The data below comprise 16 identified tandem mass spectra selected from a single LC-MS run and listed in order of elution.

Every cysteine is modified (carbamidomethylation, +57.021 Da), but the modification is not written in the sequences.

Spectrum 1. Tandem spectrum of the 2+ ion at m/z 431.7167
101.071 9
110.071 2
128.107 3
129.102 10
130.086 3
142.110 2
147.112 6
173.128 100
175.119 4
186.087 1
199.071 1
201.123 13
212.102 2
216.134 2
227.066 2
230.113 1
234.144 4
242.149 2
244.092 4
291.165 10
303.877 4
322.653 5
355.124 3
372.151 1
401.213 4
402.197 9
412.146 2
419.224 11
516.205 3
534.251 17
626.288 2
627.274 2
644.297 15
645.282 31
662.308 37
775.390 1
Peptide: SLQDQGSK, 0.99
Precursor error: -0.4 ppm
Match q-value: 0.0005
Species: Homo sapiens
Order not fixed by the main ion series: none
Matched peaks: 101.071 is immonium Q; 129.102 is y1-H2O; 130.086 is y1-NH3; 147.112 is y1; 173.128 is a2; 186.087 is QG internal; 201.123 is b2; 216.134 is y2-H2O; 234.144 is y2; 242.149 is LQ internal; 244.092 is QD internal; 291.165 is y3; 322.653 is y6-H2O++; 372.151 is QDQ internal; 401.213 is y4-H2O; 402.197 is y4-NH3; 419.224 is y4; 534.251 is y5; 644.297 is y6-H2O; 645.282 is y6-NH3; 662.308 is y6; 775.390 is y7

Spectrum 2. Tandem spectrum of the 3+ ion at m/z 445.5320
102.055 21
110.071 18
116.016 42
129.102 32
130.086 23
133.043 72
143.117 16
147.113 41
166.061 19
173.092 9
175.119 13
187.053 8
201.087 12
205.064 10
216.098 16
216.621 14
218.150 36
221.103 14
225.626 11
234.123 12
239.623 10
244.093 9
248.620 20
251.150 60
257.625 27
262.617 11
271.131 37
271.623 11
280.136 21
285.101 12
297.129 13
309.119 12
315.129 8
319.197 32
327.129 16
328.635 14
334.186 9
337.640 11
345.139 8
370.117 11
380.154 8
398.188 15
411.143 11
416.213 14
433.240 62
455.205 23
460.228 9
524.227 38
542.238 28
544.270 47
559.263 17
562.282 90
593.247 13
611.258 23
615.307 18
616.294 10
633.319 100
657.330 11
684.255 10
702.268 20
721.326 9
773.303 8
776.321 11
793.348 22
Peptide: IHM(+15.99)GSCAENTAK, 0.99
Precursor error: -1.0 ppm
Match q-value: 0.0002
Species: Homo sapiens
Order not fixed by the main ion series: none
Matched peaks: 102.055 is immonium E; 110.071 is immonium H; 129.102 is y1-H2O; 130.086 is y1-NH3; 133.043 is immonium C(cam); 147.113 is y1; 173.092 is TA internal; 201.087 is AE internal; 205.064 is M(+15.99)G internal; 216.098 is NT internal; 218.150 is y2; 244.093 is EN internal; 251.150 is b2; 262.617 is b5-H2O++; 271.623 is b5++; 285.101 is HM(+15.99) internal; 315.129 is AEN internal; 319.197 is y3; 327.129 is ENT-H2O internal; 334.186 is b3-CH4SO; 345.139 is ENT internal; 398.188 is b3; 416.213 is y4-NH3; 433.240 is y4; 455.205 is b4; 524.227 is b5-H2O; 542.238 is b5; 544.270 is y5-H2O; 562.282 is y5; 611.258 is y11++; 615.307 is y6-H2O; 616.294 is y6-NH3; 633.319 is y6; 684.255 is b6-H2O; 702.268 is b6; 773.303 is b7; 776.321 is y7-NH3; 793.348 is y7

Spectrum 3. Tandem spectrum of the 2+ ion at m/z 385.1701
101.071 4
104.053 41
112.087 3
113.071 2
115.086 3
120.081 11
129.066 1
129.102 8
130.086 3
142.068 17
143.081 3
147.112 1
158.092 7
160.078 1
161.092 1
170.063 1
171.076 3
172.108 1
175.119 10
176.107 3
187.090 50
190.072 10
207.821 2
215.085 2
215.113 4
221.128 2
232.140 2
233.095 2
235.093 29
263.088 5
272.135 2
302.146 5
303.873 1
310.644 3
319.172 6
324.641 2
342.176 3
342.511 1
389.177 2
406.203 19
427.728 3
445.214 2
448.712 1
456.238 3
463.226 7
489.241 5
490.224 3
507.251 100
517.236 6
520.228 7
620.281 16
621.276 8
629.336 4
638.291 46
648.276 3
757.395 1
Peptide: MMTSSGR, 0.99
Precursor error: -0.3 ppm
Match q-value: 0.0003
Species: Homo sapiens
Order not fixed by the main ion series: none
Matched peaks: 104.053 is immonium M; 112.087 is immonium R-NH3; 158.092 is y1-NH3; 175.119 is y1; 215.085 is MT-H2O internal; 215.113 is y2-NH3; 232.140 is y2; 233.095 is MT internal; 235.093 is a2; 263.088 is b2; 302.146 is y3-NH3; 310.644 is y6-H2O++; 319.172 is y3; 389.177 is y4-NH3; 406.203 is y4; 489.241 is y5-H2O; 490.224 is y5-NH3; 507.251 is y5; 620.281 is y6-H2O; 638.291 is y6

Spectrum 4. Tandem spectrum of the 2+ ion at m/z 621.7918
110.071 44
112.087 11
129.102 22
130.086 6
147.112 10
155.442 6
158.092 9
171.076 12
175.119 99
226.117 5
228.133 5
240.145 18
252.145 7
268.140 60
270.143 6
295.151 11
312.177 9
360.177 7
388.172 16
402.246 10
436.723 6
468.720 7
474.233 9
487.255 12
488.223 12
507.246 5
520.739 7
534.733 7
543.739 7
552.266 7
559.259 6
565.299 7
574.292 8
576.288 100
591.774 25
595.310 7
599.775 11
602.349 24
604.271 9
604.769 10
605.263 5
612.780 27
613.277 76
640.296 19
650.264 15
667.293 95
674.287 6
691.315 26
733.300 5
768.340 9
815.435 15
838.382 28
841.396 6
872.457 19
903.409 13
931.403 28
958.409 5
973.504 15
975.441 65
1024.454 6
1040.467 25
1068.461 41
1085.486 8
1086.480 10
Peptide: (-17.03)-QRHFDTYHR, 0.99
Precursor error: +0.0 ppm
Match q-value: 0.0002
Species: Homo sapiens
Order not fixed by the main ion series: Q1-R2
Matched peaks: 110.071 is immonium H; 112.087 is immonium R-NH3; 158.092 is y1-NH3; 175.119 is y1; 240.145 is a2; 268.140 is b2; 295.151 is y2-NH3; 312.177 is y2; 388.172 is b3-NH3; 488.223 is y7++; 534.733 is b8++; 552.266 is b4; 559.259 is y4-NH3; 576.288 is y4; 612.780 is parent-H2O++; 613.277 is parent-NH3++; 650.264 is b5-NH3; 667.293 is b5; 674.287 is y5-NH3; 691.315 is y5; 768.340 is b6; 838.382 is y6; 903.409 is a7; 931.403 is b7; 958.409 is y7-NH3; 975.441 is y7; 1040.467 is a8; 1068.461 is b8

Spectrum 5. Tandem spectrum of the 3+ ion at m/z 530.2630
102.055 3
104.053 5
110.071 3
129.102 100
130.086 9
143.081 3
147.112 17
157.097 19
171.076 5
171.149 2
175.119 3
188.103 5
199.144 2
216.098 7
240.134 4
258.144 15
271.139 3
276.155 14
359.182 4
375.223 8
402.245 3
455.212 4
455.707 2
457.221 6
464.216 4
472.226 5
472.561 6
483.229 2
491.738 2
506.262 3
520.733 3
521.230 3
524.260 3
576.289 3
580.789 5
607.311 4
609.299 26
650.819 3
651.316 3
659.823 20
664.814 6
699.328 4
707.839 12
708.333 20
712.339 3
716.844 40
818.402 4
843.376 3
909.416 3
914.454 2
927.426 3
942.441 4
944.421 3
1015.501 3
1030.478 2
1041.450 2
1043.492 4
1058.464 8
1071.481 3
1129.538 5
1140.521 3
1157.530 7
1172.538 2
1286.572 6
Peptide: GVNTGGREPNTMVEK, 0.99
Precursor error: -0.2 ppm
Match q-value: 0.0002
Species: Homo sapiens
Order not fixed by the main ion series: G1-V2, G6-E8, P9-N10
Matched peaks: 102.055 is immonium E; 104.053 is immonium M; 129.102 is a2; 130.086 is y1-NH3; 147.112 is y1; 157.097 is b2; 188.103 is NT-CO internal; 216.098 is NT internal; 258.144 is y2-H2O; 271.139 is b3; 276.155 is y2; 375.223 is y3; 483.229 is b10-NH3++; 491.738 is b10++; 506.262 is y4; 524.260 is parent-H2O+++; 580.789 is y10++; 607.311 is y5; 609.299 is y11++; 650.819 is y12-H2O++; 651.316 is y12-NH3++; 659.823 is y12++; 707.839 is y13-H2O++; 708.333 is y13-NH3++; 716.844 is y13++; 818.402 is y7

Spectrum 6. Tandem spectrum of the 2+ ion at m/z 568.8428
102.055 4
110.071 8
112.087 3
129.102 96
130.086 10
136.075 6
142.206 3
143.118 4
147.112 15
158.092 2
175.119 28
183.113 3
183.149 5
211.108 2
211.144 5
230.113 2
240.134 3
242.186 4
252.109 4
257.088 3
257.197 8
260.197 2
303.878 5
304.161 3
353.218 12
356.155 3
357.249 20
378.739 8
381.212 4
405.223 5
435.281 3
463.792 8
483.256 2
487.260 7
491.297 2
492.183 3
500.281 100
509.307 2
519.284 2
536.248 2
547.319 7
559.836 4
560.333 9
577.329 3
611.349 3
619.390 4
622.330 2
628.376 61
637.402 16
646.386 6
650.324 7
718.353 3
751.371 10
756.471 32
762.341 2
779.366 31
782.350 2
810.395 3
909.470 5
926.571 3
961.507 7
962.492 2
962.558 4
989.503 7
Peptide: (-17.03)-QVGLKKPVER, 0.99
Precursor error: -0.3 ppm
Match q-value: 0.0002
Species: Homo sapiens
Order not fixed by the main ion series: Q1-V2, P7-V8
Matched peaks: 102.055 is immonium E; 112.087 is immonium R-NH3; 158.092 is y1-NH3; 175.119 is y1; 183.113 is a2; 211.108 is b2; 240.134 is a3; 242.186 is LK internal; 257.197 is KK internal; 304.161 is y2; 353.218 is a4; 378.739 is y6++; 381.212 is b4; 435.281 is y7++; 463.792 is y8++; 483.256 is y4-NH3; 491.297 is b5-H2O; 500.281 is y4; 509.307 is b5; 559.836 is parent-H2O++; 560.333 is parent-NH3++; 611.349 is y5-NH3; 619.390 is b6-H2O; 628.376 is y5; 637.402 is b6; 756.471 is y6; 926.571 is y8; 962.558 is b9

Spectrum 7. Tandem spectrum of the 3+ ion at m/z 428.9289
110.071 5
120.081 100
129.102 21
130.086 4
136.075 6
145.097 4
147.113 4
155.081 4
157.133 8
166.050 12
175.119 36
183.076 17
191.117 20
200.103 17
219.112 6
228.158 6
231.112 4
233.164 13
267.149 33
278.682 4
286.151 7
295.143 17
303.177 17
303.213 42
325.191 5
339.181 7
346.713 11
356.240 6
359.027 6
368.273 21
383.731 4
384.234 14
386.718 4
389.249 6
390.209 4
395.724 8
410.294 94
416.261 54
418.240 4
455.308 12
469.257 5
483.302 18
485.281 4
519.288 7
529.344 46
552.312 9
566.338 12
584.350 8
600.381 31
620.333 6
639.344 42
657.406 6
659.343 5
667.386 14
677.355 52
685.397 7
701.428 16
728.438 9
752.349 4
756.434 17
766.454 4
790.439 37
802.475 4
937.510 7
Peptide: GRGLVTTAIIQR, 0.99
Precursor error: -1.9 ppm
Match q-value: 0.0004
Species: Homo sapiens
Order not fixed by the main ion series: G1-L4
Matched peaks: 175.119 is y1; 286.151 is y2-NH3; 303.177 is y2; 356.240 is a4; 384.234 is b4; 416.261 is y3; 455.308 is a5; 483.302 is b5; 529.344 is y4; 566.338 is b6-H2O; 584.350 is b6; 600.381 is y5; 657.406 is a7; 667.386 is b7-H2O; 685.397 is b7; 701.428 is y6; 728.438 is a8; 756.434 is b8; 802.475 is y7

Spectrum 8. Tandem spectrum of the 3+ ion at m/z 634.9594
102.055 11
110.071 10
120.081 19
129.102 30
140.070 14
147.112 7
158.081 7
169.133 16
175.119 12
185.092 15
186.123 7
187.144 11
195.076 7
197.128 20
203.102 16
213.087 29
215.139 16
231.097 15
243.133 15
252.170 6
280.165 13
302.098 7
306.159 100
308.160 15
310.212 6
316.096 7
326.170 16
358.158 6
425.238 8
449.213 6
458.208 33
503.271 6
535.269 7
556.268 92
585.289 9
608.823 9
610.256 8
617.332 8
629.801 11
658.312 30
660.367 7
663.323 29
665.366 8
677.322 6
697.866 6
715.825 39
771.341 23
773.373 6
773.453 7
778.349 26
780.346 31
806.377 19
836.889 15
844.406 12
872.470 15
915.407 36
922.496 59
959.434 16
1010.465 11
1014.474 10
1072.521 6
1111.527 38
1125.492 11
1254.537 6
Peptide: ETLEDGFPVHDGKGDMR, 0.99
Precursor error: -0.7 ppm
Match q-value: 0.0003
Species: Homo sapiens
Order not fixed by the main ion series: E1-T2, G12-D15
Matched peaks: 102.055 is a1; 110.071 is immonium H; 120.081 is immonium F; 169.133 is PV-CO internal; 175.119 is y1; 186.123 is GK internal; 187.144 is TL-CO internal; 197.128 is PV internal; 203.102 is a2; 213.087 is b2-H2O; 215.139 is TL internal; 231.097 is b2; 243.133 is LE internal; 302.098 is EDG internal; 306.159 is y2; 326.170 is b3-H2O; 358.158 is LED internal; 449.213 is PVHD internal; 458.208 is y8++; 556.268 is y10++; 629.801 is y11++; 658.312 is y12++; 663.323 is y6; 715.825 is y13++; 771.341 is y14-H2O++; 778.349 is y7; 780.346 is y14++; 836.889 is y15++; 915.407 is y8; 1014.474 is y9; 1111.527 is y10

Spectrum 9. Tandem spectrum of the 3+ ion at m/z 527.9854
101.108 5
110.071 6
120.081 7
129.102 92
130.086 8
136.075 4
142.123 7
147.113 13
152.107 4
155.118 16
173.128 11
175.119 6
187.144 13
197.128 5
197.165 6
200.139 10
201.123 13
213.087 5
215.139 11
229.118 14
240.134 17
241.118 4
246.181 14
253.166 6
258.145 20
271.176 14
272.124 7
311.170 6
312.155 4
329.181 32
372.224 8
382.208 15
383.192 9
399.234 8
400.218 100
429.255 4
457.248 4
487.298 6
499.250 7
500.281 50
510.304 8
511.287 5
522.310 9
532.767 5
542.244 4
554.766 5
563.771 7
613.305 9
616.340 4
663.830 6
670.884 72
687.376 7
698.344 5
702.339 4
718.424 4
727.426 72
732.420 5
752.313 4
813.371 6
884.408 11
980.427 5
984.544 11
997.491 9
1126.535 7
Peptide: KLSLRPTVAELQAR, 0.99
Precursor error: -1.2 ppm
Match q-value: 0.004
Species: Homo sapiens
Order not fixed by the main ion series: S3-R5, P6-V8, L11-A13
Matched peaks: 101.108 is a1; 175.119 is y1; 487.298 is y4; 522.310 is parent-NH3+++; 616.340 is y5; 670.884 is y12++; 687.376 is y6; 718.424 is y13-H2O++; 727.426 is y13++; 984.544 is y9

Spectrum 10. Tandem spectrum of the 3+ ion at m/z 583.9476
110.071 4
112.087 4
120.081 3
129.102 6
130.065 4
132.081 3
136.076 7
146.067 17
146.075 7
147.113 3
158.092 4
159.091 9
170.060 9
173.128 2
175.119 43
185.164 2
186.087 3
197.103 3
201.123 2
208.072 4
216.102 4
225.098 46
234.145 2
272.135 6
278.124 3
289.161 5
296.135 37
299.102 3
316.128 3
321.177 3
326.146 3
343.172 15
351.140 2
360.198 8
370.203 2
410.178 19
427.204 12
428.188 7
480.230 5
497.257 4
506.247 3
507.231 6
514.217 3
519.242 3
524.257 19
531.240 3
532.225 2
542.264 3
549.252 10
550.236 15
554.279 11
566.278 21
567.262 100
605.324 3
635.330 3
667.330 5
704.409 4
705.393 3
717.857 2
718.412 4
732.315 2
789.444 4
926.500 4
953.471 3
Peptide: WETPYM(+15.99)HALAAAASSK, 0.90
Precursor error: +1.0 ppm
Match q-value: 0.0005
Species: Homo sapiens
Order not fixed by the main ion series: W1-E2, P4-M6
Matched peaks: 110.071 is immonium H; 129.102 is y1-H2O; 136.076 is immonium Y; 147.113 is y1; 159.091 is immonium W; 234.145 is y2; 316.128 is b2; 321.177 is y3; 605.324 is y7; 635.330 is y13-CH4SO++; 667.330 is y13++; 717.857 is y14++; 718.412 is y8; 789.444 is y9; 926.500 is y10

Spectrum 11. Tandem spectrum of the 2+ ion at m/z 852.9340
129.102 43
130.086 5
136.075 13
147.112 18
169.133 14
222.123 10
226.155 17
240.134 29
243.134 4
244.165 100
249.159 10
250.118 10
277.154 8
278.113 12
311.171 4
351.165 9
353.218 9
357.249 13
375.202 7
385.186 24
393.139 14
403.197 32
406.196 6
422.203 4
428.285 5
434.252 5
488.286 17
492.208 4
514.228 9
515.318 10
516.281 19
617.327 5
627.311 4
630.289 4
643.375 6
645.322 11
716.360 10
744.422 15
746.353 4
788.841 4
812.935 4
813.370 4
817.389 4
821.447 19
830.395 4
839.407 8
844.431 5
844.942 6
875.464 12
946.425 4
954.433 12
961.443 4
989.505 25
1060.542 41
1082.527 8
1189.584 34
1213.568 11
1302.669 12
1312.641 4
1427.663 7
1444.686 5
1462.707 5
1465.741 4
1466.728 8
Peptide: (-17.03)-QKYLEANMTQSALPK, 0.99
Precursor error: -1.1 ppm
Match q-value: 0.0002
Species: Homo sapiens
Order not fixed by the main ion series: Q1-K2
Matched peaks: 129.102 is y1-H2O; 130.086 is y1-NH3; 136.075 is immonium Y; 147.112 is y1; 222.123 is b2-H2O; 226.155 is y2-H2O; 240.134 is b2; 243.134 is LE internal; 244.165 is y2; 249.159 is YL-CO internal; 277.154 is YL internal; 357.249 is y3; 375.202 is a3; 385.186 is b3-H2O; 403.197 is b3; 406.196 is YLE internal; 428.285 is y4; 488.286 is a4; 515.318 is y5; 516.281 is b4; 617.327 is a5; 627.311 is b5-H2O; 630.289 is b11-H2O++; 643.375 is y6; 645.322 is b5; 716.360 is b6; 744.422 is y7; 813.370 is b7-NH3; 830.395 is b7; 875.464 is y8; 961.443 is b8; 989.505 is y9; 1060.542 is y10; 1189.584 is y11; 1302.669 is y12; 1444.686 is b13-NH3; 1465.741 is y13

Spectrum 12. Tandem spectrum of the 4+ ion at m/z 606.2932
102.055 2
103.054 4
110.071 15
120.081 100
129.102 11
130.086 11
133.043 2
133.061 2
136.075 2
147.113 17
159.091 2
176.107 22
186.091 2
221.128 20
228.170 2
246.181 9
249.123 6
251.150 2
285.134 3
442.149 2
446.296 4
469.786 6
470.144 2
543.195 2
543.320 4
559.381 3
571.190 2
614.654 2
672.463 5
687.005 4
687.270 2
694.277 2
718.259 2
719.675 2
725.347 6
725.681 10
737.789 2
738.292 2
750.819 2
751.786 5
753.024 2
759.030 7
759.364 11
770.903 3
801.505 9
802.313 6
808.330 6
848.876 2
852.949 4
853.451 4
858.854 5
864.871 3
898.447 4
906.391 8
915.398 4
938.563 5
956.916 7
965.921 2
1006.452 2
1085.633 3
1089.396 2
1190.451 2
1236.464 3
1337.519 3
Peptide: FTDCGHFQNTEFHELITVVK, 0.99
Precursor error: +0.6 ppm
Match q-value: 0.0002
Species: Homo sapiens
Order not fixed by the main ion series: C4-G5, F7-E11, T17-V18
Matched peaks: 102.055 is immonium E; 110.071 is immonium H; 120.081 is immonium F; 129.102 is y1-H2O; 130.086 is y1-NH3; 133.043 is immonium C(cam); 147.113 is y1; 221.128 is a2; 228.170 is y2-H2O; 246.181 is y2; 249.123 is b2; 285.134 is HF internal; 446.296 is y4; 469.786 is y8++; 470.144 is DCGH internal; 543.320 is y9++; 559.381 is y5; 614.654 is y15+++; 672.463 is y6; 687.005 is y17+++; 718.259 is b6; 725.347 is y18+++; 725.681 is y18+++ isotope; 759.030 is y19+++; 759.364 is y19+++ isotope; 770.903 is y13-NH3++; 801.505 is y7; 852.949 is y14++; 853.451 is y14++ isotope; 938.563 is y8; 1085.633 is y9; 1337.519 is b11

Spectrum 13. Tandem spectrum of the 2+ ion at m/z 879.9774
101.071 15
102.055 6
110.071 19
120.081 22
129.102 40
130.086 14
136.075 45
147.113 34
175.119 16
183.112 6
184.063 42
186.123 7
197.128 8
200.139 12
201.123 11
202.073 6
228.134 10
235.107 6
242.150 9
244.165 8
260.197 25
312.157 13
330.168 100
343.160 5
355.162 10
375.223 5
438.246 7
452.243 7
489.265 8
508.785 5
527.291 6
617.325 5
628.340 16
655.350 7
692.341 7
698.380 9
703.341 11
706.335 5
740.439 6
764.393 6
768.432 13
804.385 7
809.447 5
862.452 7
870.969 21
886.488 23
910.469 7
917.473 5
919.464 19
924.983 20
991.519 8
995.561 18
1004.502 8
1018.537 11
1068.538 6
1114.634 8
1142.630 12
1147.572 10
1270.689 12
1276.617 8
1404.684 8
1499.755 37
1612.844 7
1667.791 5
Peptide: ERLQQILNFQNDLK, 0.98
Precursor error: -1.2 ppm
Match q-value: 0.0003
Species: Homo sapiens
Order not fixed by the main ion series: E1-Q4, L7-N8
Matched peaks: 101.071 is immonium Q; 102.055 is a1; 120.081 is immonium F; 129.102 is y1-H2O; 130.086 is y1-NH3; 147.113 is y1; 260.197 is y2; 343.160 is NDL internal; 375.223 is y3; 489.265 is y4; 527.291 is b4; 617.325 is y5; 655.350 is b5; 740.439 is a6; 764.393 is y6; 768.432 is b6; 870.969 is parent-H2O++; 991.519 is y8; 995.561 is b8; 1114.634 is a9; 1142.630 is b9; 1270.689 is b10; 1499.755 is b12; 1612.844 is b13

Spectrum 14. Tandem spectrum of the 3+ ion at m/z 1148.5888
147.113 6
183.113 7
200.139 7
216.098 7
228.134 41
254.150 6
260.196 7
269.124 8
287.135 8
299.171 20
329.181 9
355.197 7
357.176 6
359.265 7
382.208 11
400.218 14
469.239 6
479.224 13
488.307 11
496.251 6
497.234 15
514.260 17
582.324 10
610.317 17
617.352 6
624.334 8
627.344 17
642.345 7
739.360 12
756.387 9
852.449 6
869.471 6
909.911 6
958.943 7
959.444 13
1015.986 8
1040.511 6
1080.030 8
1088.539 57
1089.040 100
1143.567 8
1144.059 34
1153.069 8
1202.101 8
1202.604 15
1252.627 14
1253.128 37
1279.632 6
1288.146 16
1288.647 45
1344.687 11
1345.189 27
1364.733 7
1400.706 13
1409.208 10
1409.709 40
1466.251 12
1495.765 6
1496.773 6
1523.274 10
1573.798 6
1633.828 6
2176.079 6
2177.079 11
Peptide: LNATNIELATVQPGQNFHMFTKEELEEVIK, 0.99
Precursor error: +0.1 ppm
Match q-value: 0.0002
Species: Homo sapiens
Order not fixed by the main ion series: L1-N2, V11-Q12, P13-H18, F20-L25
Matched peaks: 147.113 is y1; 200.139 is a2; 216.098 is TN internal; 228.134 is b2; 260.196 is y2; 269.124 is NAT-H2O internal; 287.135 is NAT internal; 299.171 is b3; 329.181 is TNI internal; 357.176 is NIE internal; 359.265 is y3; 382.208 is b4-H2O; 400.218 is b4; 488.307 is y4; 496.251 is b5-H2O; 497.234 is b5-NH3; 514.260 is b5; 610.317 is b6-NH3; 617.352 is y5; 627.344 is b6; 739.360 is b7-NH3; 756.387 is b7; 852.449 is b8-NH3; 869.471 is b8; 1040.511 is b19++; 1080.030 is y18-NH3++; 1088.539 is y18++; 1089.040 is y18++ isotope; 1143.567 is y19-H2O++; 1144.059 is y19-NH3++; 1202.101 is y20++; 1202.604 is y20++ isotope; 1252.627 is y21++; 1253.128 is y21++ isotope; 1279.632 is y22-NH3++; 1288.146 is y22++; 1288.647 is y22++ isotope; 1344.687 is y23++; 1345.189 is y23++ isotope; 1364.733 is y11; 1400.706 is y24-NH3++; 1409.208 is y24++; 1495.765 is y12; 1496.773 is y12 isotope; 2176.079 is y18; 2177.079 is y18 isotope

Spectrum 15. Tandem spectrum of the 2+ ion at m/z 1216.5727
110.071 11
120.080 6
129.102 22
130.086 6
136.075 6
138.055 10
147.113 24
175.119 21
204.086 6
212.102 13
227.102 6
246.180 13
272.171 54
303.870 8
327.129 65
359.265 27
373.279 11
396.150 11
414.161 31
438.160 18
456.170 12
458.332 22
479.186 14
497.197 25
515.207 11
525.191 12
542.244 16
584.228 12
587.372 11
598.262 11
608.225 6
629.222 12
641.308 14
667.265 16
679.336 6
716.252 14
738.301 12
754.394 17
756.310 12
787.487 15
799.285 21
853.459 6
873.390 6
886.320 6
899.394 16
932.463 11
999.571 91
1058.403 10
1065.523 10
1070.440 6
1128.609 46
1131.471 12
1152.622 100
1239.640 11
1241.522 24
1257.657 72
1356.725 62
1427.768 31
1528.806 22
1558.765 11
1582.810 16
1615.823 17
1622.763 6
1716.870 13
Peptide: (+42.01)-MEPNDSTSTAVEEPDSLEVLVK, 0.99
Precursor error: -0.2 ppm
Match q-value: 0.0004
Species: Homo sapiens
Order not fixed by the main ion series: M1-E2, P3-D5, P14-D15, S16-L17
Matched peaks: 129.102 is y1-H2O; 130.086 is y1-NH3; 147.113 is y1; 212.102 is PN internal; 227.102 is EP internal; 246.180 is y2; 327.129 is PND internal; 359.265 is y3; 414.161 is PNDS internal; 456.170 is EPND internal; 458.332 is y4; 515.207 is PNDST internal; 542.244 is PDSLE internal; 587.372 is y5; 629.222 is b5; 641.308 is PDSLEV internal; 716.252 is b6; 787.487 is y7; 799.285 is b7-H2O; 886.320 is b8-H2O; 999.571 is y9; 1058.403 is b10-H2O; 1065.523 is y20++; 1128.609 is y10; 1239.640 is y11-H2O; 1257.657 is y11; 1356.725 is y12; 1427.768 is y13; 1528.806 is y14; 1615.823 is y15; 1716.870 is y16

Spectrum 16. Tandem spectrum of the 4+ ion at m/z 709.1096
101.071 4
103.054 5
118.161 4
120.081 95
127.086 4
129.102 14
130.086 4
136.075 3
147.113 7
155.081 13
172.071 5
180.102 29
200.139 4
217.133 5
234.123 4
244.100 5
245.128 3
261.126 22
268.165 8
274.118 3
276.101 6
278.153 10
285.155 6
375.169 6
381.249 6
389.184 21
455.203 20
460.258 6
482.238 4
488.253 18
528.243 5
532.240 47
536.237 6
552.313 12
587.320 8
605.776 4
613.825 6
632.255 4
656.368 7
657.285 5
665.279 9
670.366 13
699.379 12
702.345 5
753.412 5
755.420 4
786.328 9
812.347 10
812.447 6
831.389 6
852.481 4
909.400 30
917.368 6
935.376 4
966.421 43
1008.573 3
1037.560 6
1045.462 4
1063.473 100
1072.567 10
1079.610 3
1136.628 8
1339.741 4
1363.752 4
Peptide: IM(+15.99)QVVDEKLPGLLGNFPGPFEEEMK, 0.99
Precursor error: +0.5 ppm
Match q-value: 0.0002
Species: Homo sapiens
Order not fixed by the main ion series: I1-M2, K8-L9, P10-G11, L13-G14
Matched peaks: 101.071 is immonium Q; 120.081 is immonium F; 127.086 is PG-CO internal; 129.102 is y1-H2O; 130.086 is y1-NH3; 147.113 is y1; 155.081 is PG internal; 172.071 is GN internal; 217.133 is FP-CO internal; 245.128 is FP internal; 261.126 is b2; 268.165 is LPG internal; 276.101 is M(+15.99)Q internal; 278.153 is y2; 285.155 is LGN internal; 375.169 is M(+15.99)QV internal; 381.249 is LPGL internal; 389.184 is b3; 455.203 is y7++; 460.258 is a4; 488.253 is b4; 528.243 is PGPFE internal; 532.240 is y9++; 536.237 is y4; 552.313 is PGLLGN internal; 587.320 is b5; 605.776 is y10++; 613.825 is b11++; 632.255 is PFEEE internal; 657.285 is PGPFEE internal; 665.279 is y5; 670.366 is b12++; 702.345 is b6; 755.420 is b14++; 812.347 is y6; 812.447 is b15++; 831.389 is b7; 909.400 is y7; 966.421 is y8; 1008.573 is b9-CH4SO; 1045.462 is y9-H2O; 1063.473 is y9; 1072.567 is b9

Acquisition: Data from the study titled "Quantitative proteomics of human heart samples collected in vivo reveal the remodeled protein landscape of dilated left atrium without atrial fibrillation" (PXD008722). Species of origin: Homo sapiens. Protease for the digest: trypsin. Acquired on Q Exactive with HCD.